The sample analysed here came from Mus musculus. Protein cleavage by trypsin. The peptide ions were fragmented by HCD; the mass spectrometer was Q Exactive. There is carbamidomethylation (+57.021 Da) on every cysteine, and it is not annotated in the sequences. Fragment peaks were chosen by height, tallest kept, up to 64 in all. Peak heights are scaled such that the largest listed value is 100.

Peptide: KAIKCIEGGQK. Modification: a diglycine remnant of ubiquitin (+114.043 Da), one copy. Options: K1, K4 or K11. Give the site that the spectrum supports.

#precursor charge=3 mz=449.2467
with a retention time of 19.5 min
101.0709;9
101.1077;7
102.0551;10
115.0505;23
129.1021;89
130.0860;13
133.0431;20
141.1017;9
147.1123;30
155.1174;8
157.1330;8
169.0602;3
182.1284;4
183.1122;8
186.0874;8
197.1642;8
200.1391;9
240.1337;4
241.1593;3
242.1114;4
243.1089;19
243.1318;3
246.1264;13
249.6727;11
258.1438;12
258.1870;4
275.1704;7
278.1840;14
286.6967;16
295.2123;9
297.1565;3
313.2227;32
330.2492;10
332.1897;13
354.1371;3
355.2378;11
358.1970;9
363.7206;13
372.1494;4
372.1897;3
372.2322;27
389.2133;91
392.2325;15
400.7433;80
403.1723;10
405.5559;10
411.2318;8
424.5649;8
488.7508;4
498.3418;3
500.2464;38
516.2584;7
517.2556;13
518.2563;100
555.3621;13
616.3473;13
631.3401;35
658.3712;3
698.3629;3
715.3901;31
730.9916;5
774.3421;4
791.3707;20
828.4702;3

With the modification on K4 there is a fit to b2 at 200.1391, b3 at 313.2227 and y8++ at 517.2556; with it on K1 there is not. The evidence from y5 at 518.2563, y6 at 631.3401 and b5 at 715.3901 fits K4 and not K11. The modification lies on K4, hence KAIK(gg)CIEGGQK.

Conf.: 0.99
Marked peaks: 101.07 -> imm. Q, 101.11 -> a1, 102.06 -> imm. E, 115.05 -> int(GG), 129.10 -> y1-H2O, 130.09 -> y1-NH3, 133.04 -> imm. C(cam), 147.11 -> y1, 182.13 -> b2-H2O, 183.11 -> b2-NH3, 186.09 -> int(GQ), 200.14 -> b2, 243.11 -> int(GGQ), 243.13 -> int(IE), 258.14 -> y2-NH3, 275.17 -> y2, 278.18 -> b4++, 295.21 -> b3-H2O, 313.22 -> b3, 332.19 -> y3, 358.20 -> b5++, 372.15 -> int(EGGQ), 372.19 -> y4-NH3, 389.21 -> y4, 403.17 -> int(K(gg)C), 500.25 -> y5-H2O, 516.26 -> int(IK(gg)C), 517.26 -> y8++, 518.26 -> y5, 555.36 -> b4, 631.34 -> y6, 698.36 -> b5-NH3, 715.39 -> b5, 774.34 -> y7-NH3, 791.37 -> y7, 828.47 -> b6